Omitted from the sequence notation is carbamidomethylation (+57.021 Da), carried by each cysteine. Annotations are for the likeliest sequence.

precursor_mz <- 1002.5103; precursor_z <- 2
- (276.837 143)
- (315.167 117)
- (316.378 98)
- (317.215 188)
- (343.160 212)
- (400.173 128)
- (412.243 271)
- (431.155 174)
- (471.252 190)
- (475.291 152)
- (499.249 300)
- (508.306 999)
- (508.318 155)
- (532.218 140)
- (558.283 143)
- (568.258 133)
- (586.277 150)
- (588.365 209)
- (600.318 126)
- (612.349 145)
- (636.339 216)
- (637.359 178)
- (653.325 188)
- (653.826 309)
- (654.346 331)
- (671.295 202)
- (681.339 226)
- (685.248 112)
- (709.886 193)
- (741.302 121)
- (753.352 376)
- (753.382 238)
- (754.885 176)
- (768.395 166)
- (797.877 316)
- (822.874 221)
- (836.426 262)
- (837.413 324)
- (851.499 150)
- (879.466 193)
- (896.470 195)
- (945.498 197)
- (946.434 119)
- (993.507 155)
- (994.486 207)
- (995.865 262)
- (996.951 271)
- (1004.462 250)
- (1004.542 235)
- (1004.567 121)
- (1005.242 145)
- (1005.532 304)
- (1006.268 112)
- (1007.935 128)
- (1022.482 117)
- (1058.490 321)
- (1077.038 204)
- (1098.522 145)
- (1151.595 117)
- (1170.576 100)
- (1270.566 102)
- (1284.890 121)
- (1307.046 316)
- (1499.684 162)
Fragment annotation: 471.252: a(6), 499.249: b(6), 508.318: y(4), 558.283: a(7), 586.277: b(7), 637.359: y(5), 653.325: y(11)++, 753.382: y(13)++, 836.426: b(9), 879.466: y(7), 945.498: y(17)++, 993.507: p-H2O++
Match: GGGDLVSIHSMAELEFITK (prob. 0.90)
Modified residues: none; Bonds covered: 8 of 18; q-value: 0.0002; Observed mass: 2003.006 Da; Residues the ladder does not order: G3-V6, S10-A12, E13-L14, F16-K19

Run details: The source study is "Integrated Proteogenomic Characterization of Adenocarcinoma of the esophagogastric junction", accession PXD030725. organism=Homo sapiens. Tissue ground under liquid nitrogen, lysed, TCA precipitated, trypsin digested; phosphopeptides enriched by IMAC; nanoElute reversed-phase gradient, timsTOF Pro in PASEF mode. The sample: material: esophagogastric junction tissue. Peptides were generated by digestion with trypsin.